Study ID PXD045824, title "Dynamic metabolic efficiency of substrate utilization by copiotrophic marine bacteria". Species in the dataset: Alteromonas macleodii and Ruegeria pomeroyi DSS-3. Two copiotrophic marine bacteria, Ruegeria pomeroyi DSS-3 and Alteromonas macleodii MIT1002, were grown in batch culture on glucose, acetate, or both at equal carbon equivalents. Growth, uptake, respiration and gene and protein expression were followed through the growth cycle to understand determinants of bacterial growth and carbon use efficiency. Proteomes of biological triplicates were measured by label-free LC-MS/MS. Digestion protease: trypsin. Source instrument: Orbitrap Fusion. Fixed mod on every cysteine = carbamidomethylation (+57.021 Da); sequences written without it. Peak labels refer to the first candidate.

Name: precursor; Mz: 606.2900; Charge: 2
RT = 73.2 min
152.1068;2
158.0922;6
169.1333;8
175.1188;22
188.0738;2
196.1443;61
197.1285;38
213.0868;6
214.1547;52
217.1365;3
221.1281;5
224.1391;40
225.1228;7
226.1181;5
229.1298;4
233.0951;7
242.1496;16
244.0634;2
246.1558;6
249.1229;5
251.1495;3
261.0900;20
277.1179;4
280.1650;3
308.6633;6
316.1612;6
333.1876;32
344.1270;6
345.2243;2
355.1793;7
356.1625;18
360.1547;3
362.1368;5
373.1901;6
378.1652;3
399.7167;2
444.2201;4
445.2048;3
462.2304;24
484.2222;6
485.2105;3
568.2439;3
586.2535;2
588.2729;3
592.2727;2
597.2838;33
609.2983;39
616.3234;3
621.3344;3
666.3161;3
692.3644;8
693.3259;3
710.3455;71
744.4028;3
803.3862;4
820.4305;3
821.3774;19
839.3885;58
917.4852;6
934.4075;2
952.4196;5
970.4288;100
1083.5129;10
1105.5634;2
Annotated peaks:
175.1188 → y(1) +R
246.1558 → y(2) +A
333.1876 → y(3) +S
462.2304 → y(4) +E
609.2983 → y(5) +F
710.3455 → y(6) +T
839.3885 → y(7) +E
970.4288 → y(8) +M
1083.5129 → y(9) +L
242.1496 → b(2) +QL
373.1901 → b(3) +M
158.0922 → y(1)-17
229.1298 → y(2)-17
316.1612 → y(3)-17
444.2201 → y(4)-18
445.2048 → y(4)-17
592.2727 → y(5)-17
693.3259 → y(6)-17
821.3774 → y(7)-18
952.4196 → y(8)-18
224.1391 → b(2)-18
225.1228 → b(2)-17
355.1793 → b(3)-18
356.1625 → b(3)-17
484.2222 → b(4)-18
485.2105 → b(4)-17
586.2535 → b(5)-17
214.1547 → a(2)
597.2838 → parent-18^2+
221.1281 → TF-28 internal
233.0951 → ME-28 internal
249.1229 → TF internal
261.0900 → ME internal
277.1179 → FE internal
344.1270 → MET-18 internal
360.1547 → ETF-18 internal
362.1368 → MET internal
378.1652 → ETF internal
Rank 1: QLMETFESAR [99%]
Modified residues: none; Molecular formula: C51H82N14O18S; Mass error: +0.2 ppm; Explained intensity: 78%; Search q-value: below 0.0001; Measured neutral mass: 1210.565 Da; Residues the ladder does not order: none